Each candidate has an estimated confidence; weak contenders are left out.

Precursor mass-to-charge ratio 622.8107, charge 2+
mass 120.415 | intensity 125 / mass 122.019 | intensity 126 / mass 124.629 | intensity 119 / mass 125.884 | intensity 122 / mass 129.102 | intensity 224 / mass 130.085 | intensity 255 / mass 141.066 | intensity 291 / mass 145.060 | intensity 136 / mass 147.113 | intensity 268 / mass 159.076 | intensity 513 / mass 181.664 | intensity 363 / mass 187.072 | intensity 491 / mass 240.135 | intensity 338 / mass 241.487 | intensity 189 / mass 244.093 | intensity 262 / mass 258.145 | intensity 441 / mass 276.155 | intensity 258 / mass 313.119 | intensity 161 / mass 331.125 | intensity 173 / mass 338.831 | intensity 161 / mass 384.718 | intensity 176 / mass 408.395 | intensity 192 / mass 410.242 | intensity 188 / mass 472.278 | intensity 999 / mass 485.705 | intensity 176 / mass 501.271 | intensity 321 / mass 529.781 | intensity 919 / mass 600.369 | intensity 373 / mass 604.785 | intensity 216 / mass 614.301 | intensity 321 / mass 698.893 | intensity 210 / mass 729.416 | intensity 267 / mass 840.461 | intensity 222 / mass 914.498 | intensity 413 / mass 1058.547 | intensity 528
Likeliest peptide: GEGSGQEKPVEK (confident, 99%)
Mods: none
Theoretical neutral mass: 1243.6044 Da
Mass error: +1.9 ppm
Intensity explained: 69%
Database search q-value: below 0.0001
From protein: Uncharacterized protein Rv2083 (Rv2083, P9WLK3)
Neutral mass: 1243.607 Da
Fragment annotation: 129.102 is y1-H2O+ | 130.085 is y1-NH3+ | 145.060 is int. GS | 147.113 is y1+ | 159.076 is a2+ | 187.072 is b2+ | 244.093 is b3+ | 258.145 is y2-H2O+ | 276.155 is y2+ | 313.119 is b4-H2O+ | 331.125 is b4+ | 472.278 is y4+ | 501.271 is y9++ | 529.781 is y10++ | 600.369 is y5+ | 614.301 is prec-NH3++ | 729.416 is y6+ | 914.498 is y8+ | 1058.547 is y10+

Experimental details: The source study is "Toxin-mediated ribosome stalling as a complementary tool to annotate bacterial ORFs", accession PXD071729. Sample from Mycobacterium tuberculosis H37Rv. Digest: trypsin. These spectra were measured on Orbitrap Eclipse.